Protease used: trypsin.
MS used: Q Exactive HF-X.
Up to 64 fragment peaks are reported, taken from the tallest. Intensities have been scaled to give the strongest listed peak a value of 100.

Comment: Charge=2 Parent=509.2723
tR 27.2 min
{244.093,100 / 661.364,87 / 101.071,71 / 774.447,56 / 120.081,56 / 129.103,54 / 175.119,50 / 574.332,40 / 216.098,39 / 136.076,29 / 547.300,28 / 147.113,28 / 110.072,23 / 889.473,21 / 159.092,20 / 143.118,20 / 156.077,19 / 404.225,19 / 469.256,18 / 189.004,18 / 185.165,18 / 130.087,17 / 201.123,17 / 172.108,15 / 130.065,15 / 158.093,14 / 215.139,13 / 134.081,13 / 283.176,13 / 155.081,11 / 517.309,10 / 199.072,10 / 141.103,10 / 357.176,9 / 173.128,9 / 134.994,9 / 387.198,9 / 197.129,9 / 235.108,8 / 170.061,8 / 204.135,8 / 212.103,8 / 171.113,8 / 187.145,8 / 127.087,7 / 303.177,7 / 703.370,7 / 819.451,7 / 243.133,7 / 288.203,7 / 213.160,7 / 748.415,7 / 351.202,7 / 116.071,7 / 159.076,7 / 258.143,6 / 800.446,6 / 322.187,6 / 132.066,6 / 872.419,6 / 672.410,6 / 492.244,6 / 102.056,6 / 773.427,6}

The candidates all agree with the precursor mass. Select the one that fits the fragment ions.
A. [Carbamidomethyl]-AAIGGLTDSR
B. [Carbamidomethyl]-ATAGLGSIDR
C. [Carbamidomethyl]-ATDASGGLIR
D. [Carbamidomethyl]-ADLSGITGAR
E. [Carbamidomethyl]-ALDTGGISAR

D fits best.

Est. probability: 0.85
Labelled peaks: [(244.093, "b(2)"), (661.364, "y(7)"), (101.071, "a(1)"), (774.447, "y(8)"), (175.119, "y(1)"), (574.332, "y(6)"), (216.098, "a(2)"), (889.473, "y(9)"), (143.118, "int(GI-CO)"), (404.225, "y(4)"), (201.123, "int(LS)"), (158.093, "y(1)-NH3"), (215.139, "int(IT)"), (517.309, "y(5)"), (357.176, "b(3)"), (173.128, "int(LS-CO)"), (387.198, "y(4)-NH3"), (197.129, "int(IT-H2O)"), (171.113, "int(GI)"), (187.145, "int(IT-CO)"), (303.177, "y(3)"), (159.076, "int(TG)"), (258.143, "int(LSG)")]